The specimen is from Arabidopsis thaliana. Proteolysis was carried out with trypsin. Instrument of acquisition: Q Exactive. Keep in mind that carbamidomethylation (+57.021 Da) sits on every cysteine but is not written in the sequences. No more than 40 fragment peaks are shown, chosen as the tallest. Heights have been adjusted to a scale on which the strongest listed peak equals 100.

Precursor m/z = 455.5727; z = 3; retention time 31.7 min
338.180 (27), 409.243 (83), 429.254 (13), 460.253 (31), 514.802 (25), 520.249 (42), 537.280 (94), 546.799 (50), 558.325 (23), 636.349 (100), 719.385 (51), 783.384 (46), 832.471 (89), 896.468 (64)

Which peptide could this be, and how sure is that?
ASNPVIM(+15.99)VQAYR
Assignment confidence: confident, 99%

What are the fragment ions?
636.349 y5, 537.280 y4, 832.471 y7-CH4SO, 896.468 y7, 719.385 y6-CH4SO, 546.799 y9(2+), 783.384 y6, 520.249 y4-NH3, 338.180 y2, 514.802 y9-CH4SO(2+)